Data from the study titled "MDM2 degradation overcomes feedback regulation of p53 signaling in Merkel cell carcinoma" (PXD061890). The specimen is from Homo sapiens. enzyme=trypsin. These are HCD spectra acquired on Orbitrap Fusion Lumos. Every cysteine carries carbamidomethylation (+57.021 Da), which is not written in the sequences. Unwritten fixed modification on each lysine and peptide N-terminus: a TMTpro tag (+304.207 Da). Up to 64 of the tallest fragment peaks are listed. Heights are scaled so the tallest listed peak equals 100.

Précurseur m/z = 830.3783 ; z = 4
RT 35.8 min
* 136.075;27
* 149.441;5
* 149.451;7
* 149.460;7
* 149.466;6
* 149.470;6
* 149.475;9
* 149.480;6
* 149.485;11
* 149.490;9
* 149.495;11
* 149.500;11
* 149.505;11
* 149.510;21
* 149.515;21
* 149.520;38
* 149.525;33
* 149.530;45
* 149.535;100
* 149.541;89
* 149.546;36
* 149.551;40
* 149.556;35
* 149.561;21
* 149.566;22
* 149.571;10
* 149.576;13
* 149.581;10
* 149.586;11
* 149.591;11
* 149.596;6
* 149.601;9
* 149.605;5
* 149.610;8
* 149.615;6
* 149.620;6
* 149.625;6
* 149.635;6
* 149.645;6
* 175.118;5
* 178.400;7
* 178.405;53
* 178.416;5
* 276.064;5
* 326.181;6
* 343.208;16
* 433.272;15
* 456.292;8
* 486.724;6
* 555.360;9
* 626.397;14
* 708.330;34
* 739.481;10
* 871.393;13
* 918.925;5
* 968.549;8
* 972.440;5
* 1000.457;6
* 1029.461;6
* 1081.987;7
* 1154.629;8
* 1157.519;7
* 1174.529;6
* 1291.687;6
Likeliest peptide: QCDYTGQYYCSHCHWNDLAVIPAR
Assignment confidence: firm
PTMs: only the fixed ones | Chemical formula: C138[13C]7H209N39[15N]2O43S3 | Cleavages seen: 15 of 23 | From protein: Differentially expressed in FDCP 8 homolog (DEF8, Q6ZN54) | Taxon: Homo sapiens | Precursor neutral mass: 3317.484 Da
Peak assignments:
136.075 → imm(Y)
175.118 → y1
326.181 → y3-NH3
343.208 → y3
433.272 → b1
456.292 → y4
555.360 → y5
626.397 → y6
708.330 → b3
739.481 → y7
871.393 → b4
968.549 → y9
972.440 → b5
1029.461 → b6
1154.629 → y10
1157.519 → b7
1291.687 → y11